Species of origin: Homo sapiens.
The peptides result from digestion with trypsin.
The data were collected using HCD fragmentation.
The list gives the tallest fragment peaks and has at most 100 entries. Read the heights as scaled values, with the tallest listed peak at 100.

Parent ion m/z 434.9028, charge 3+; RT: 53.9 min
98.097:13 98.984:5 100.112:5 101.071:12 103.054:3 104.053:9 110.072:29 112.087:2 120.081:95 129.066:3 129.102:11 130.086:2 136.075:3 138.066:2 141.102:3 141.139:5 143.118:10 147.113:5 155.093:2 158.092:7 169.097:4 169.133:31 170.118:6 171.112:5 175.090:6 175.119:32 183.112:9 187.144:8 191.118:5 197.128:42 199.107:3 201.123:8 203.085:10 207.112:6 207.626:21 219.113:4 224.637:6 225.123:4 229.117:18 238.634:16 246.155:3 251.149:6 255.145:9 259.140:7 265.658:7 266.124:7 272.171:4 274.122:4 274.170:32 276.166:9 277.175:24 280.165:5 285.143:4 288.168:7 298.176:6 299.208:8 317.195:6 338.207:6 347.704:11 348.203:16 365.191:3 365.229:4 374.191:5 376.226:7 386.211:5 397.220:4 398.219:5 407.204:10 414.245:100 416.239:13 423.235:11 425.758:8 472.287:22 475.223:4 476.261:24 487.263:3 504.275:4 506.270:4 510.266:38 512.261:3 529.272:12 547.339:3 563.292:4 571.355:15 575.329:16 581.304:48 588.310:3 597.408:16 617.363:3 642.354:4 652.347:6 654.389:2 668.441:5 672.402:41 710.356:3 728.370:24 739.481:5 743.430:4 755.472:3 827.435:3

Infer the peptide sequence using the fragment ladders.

Neutral precursor mass: 1301.687 Da, from m/z 434.9028 at charge 3+.

Start at 19.018 (water plus a proton) and follow the y series from the C-terminus:
y1 175.119: +156.101 = R
y2 276.166: +101.047 = T
y3 423.235: +147.069 = F
y4 510.266: +87.031 = S
y5 581.304: +71.038 = A
y6 728.370: +147.066 = F
y7 827.435: +99.065 = V
Beyond the last y ion, up to the whole peptide (MH+): 475.26 = a gap of unknown composition

Beginning at a proton (1.007), read the b ions from the N-terminus:
b(n) 348.203: +347.196 = a gap of unknown composition
b(n) 476.261: +128.058 = Q
b(n) 575.329: +99.068 = V

Together the steps give <347.196>QVFASFTR, with each open stretch written as its mass.

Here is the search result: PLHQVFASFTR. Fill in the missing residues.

PLH accounts for the 347.196 gap (calc. 347.196).
Peptide mass: 1301.688 Da (calculated).

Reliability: 99%
What each peak is: 175.119 y1, 276.166 y2, 423.235 y3, 510.266 y4, 581.304 y5, 728.370 y6, 827.435 y7, 348.203 b3, 476.261 b4, 238.634 b4 2+, 575.329 b5, 288.168 b5 2+, 397.220 b7 2+, 158.092 y1-NH3, 259.140 y2-NH3, 563.292 y5-H2O, 710.356 y6-H2O, 365.191 internal-HQV, 512.261 internal-HQVF, 101.071 Imm-Q, 110.072 Imm-H, 112.087 Imm-R-NH3, 120.081 Imm-F
Probable co-eluting peptide: KFDILVTTPNR, 3+, precursor 435.25. Ions: 386.211 y3, 487.263 y4, 588.310 y5, 617.363 b5